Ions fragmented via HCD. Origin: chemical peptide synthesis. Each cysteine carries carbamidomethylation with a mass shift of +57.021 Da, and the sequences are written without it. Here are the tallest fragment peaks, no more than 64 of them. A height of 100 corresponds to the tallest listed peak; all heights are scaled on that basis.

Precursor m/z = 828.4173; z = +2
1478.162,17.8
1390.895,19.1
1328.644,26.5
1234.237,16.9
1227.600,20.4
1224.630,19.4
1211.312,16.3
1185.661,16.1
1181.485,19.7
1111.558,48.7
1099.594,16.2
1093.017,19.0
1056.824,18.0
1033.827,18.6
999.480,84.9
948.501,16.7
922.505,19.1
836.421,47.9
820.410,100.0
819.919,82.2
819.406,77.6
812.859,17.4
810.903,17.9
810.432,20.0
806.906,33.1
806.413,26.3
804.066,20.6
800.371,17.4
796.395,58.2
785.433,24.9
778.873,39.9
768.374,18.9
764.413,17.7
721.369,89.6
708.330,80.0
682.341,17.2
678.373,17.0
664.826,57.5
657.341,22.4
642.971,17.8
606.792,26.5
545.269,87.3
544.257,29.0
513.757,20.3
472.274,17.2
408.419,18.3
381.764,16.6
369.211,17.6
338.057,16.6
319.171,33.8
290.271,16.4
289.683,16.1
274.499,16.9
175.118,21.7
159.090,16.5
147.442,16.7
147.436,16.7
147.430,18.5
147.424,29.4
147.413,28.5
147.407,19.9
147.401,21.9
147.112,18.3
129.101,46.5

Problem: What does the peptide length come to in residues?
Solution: Residue count: 14.

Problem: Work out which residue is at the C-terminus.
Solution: Arginine, written R.

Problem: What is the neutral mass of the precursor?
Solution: Evaluating 2 × (m/z − 1.00728) gives 1654.820 Da.

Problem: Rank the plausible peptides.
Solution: VDITDLYKYPEGSR
Estimated probability: 99%

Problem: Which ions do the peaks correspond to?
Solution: y1 (175.12), y3 (319.17), b5 (544.26), y5 (545.27), b6 (657.34), y11++ (664.83), y6 (708.33), y12++ (721.37), y13++ (778.87), prec-H2O++ (819.41), b7 (820.41), y7 (836.42), b8 (948.50), y8 (999.48), b9 (1111.56), y10 (1227.60), y11 (1328.64)

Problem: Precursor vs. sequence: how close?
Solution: With a calculated m/z of 828.4174, the error comes to -0.1 ppm.